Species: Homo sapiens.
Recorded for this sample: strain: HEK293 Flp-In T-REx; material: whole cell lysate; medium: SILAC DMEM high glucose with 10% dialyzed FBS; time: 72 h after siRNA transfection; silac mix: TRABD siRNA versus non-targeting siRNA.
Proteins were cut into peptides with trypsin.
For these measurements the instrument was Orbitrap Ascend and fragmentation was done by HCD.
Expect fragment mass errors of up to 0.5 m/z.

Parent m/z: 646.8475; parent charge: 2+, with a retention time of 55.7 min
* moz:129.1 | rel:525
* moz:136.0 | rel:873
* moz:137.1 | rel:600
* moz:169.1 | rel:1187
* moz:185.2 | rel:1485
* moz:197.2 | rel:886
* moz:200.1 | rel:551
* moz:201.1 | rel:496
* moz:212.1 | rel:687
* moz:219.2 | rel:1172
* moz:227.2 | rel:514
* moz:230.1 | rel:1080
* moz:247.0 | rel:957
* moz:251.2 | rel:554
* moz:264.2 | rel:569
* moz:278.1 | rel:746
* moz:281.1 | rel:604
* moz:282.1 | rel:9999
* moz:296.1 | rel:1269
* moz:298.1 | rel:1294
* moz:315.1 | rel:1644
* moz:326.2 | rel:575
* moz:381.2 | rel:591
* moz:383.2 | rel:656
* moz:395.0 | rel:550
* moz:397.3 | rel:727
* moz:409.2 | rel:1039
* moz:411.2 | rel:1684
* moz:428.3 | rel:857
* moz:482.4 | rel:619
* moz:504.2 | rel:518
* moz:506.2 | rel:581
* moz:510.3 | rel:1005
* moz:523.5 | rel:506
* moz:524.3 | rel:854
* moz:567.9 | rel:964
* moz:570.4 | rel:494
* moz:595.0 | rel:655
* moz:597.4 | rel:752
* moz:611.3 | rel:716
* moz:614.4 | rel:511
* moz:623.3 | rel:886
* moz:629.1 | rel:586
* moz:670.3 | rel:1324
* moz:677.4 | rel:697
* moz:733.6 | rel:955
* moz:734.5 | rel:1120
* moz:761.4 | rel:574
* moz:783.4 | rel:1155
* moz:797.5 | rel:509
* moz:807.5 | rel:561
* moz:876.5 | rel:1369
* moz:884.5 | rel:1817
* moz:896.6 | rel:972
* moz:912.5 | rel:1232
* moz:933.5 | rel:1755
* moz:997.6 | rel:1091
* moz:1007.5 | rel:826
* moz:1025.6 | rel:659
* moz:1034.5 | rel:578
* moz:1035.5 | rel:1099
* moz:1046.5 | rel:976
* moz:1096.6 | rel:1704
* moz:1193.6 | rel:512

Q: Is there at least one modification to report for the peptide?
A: Yes. Modification(s): carbamidomethylation on C7 and a heavy SILAC label on R11.

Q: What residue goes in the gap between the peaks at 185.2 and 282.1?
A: Observed difference: 96.9. Matching residue: proline (P). Residue mass: 97.1.

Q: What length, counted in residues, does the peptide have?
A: The peptide has 11 residues.

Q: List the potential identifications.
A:
1) VPAELIC[+57.0215]LDPR[+10.0083] [0.99]

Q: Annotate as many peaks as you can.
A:
mz,ion
185.2,y1
282.1,y2
670.3,y5
1025.6,y8
1096.6,y9
1193.6,y10
597.4,y10++
197.2,b2
623.3,b6
264.2,y2-H2O
1007.5,y8-H2O
251.2,b3-NH3
169.1,a2
482.4,a5
510.3,y4 or b5
783.4,y6 or b7
896.6,y7 or b8

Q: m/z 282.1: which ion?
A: The ion observed at m/z 282.1 is y2. It represents the last 2 residues (PR), charge 1+.

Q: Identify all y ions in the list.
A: y1, y2, y5, y8, y9 and y10.

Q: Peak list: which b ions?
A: b2 and b6.

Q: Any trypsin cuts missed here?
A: No missed cleavages.